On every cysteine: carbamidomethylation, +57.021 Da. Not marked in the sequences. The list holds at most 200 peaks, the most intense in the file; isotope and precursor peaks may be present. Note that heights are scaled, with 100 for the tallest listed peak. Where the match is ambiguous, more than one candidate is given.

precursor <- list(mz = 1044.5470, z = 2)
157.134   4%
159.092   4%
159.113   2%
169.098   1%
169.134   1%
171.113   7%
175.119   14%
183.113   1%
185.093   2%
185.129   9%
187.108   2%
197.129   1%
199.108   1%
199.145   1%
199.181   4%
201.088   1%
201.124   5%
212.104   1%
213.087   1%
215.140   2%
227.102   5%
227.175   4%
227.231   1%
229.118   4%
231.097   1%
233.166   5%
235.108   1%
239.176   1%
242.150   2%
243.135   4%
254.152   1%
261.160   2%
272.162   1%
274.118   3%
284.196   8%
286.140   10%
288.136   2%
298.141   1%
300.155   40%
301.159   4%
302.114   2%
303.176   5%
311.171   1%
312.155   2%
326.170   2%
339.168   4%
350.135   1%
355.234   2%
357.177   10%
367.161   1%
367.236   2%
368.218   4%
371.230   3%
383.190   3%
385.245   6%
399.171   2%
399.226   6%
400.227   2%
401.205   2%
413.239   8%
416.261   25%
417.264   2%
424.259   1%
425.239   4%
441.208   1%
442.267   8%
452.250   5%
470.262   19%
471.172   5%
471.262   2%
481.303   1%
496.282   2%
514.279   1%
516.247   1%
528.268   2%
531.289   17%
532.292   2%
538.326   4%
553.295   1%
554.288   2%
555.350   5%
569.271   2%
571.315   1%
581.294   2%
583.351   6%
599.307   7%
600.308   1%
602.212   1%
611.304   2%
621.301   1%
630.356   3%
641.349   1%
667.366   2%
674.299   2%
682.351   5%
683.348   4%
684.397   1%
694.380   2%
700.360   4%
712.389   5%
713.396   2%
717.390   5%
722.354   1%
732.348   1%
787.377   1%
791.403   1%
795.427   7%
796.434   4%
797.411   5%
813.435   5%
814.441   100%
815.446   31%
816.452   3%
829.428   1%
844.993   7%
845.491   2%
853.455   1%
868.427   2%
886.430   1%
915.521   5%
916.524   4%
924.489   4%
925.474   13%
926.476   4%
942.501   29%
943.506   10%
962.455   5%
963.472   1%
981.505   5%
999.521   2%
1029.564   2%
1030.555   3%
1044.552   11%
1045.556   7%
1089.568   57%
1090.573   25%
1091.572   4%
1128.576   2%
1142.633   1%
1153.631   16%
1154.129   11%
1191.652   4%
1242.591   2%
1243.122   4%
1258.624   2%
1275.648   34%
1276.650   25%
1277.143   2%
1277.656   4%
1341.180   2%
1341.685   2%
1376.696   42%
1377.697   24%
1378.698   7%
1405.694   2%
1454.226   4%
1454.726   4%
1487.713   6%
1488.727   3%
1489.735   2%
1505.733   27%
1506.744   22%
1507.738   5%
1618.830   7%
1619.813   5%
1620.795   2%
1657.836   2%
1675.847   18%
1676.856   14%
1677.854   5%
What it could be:
  LADLGLETWFQPSVDLQR | possible
  LADLGLETWFQPSVDIQR | possible
The sequence fits with Ile and with Leu.
Fragment annotation (first sequence):
m/z 157.134: a(2)
m/z 159.092: immonium W
m/z 159.113: SV-CO internal
m/z 169.098: SV-H2O internal
m/z 171.113: LG internal
m/z 175.119: y(1)
m/z 185.093: PS internal
m/z 185.129: b(2)
m/z 187.108: SV internal
m/z 201.124: DL-CO internal
m/z 213.087: ET-H2O internal
m/z 215.140: LE-CO internal
m/z 229.118: DL internal
m/z 231.097: ET internal
m/z 242.150: LQ internal
m/z 243.135: LE internal
m/z 272.162: a(3)
m/z 284.196: LGL internal
m/z 286.140: DLG internal
m/z 288.136: TW internal
m/z 300.155: b(3)
m/z 301.159: b(3) M+1
m/z 303.176: y(2)
m/z 357.177: DLQ internal
m/z 385.245: a(4)
m/z 399.226: DLGL internal
m/z 400.227: DLGL internal M+1
m/z 401.205: GLET internal
m/z 413.239: b(4)
m/z 416.261: y(3)
m/z 417.264: y(3) M+1
m/z 442.267: a(5)
m/z 452.250: b(5)-H2O
m/z 470.262: b(5)
m/z 471.262: b(5) M+1
m/z 531.289: y(4)
m/z 532.292: y(4) M+1
m/z 630.356: y(5)
m/z 684.397: a(7)
m/z 694.380: b(7)-H2O
m/z 700.360: y(6)-NH3
m/z 712.389: b(7)
m/z 713.396: b(7) M+1
m/z 717.390: y(6)
m/z 795.427: b(8)-H2O
m/z 796.434: b(8)-H2O M+1
m/z 797.411: y(7)-NH3
m/z 813.435: b(8)
m/z 814.441: y(7)
m/z 815.446: y(7) M+1
m/z 816.452: y(7) M+2
m/z 829.428: y(14)-H2O++
m/z 924.489: y(8)-H2O
m/z 925.474: y(8)-NH3
m/z 926.476: y(8)-NH3 M+1
m/z 942.501: y(8)
m/z 943.506: y(8) M+1
m/z 981.505: b(9)-H2O
m/z 999.521: b(9)
m/z 1089.568: y(9)
m/z 1090.573: y(9) M+1
m/z 1091.572: y(9) M+2
m/z 1128.576: b(10)-H2O
m/z 1258.624: y(10)-NH3
m/z 1275.648: y(10)
m/z 1276.650: y(10) M+1
m/z 1277.656: y(10) M+2
m/z 1376.696: y(11)
m/z 1377.697: y(11) M+1
m/z 1378.698: y(11) M+2
m/z 1505.733: y(12)
m/z 1506.744: y(12) M+1
m/z 1507.738: y(12) M+2
m/z 1618.830: y(13)
m/z 1657.836: y(14)-H2O
m/z 1675.847: y(14)
m/z 1676.856: y(14) M+1
m/z 1677.854: y(14) M+2

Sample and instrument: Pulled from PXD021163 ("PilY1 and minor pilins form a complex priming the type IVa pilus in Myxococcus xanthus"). Origin (species): Myxococcus xanthus DK 1622. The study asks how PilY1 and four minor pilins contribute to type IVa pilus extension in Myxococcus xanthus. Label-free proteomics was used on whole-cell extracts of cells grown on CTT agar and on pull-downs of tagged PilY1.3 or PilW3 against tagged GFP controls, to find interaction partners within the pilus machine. Sample conditions: strain: DK1622 derivative. The peptides result from digestion with trypsin. Run on Q Exactive.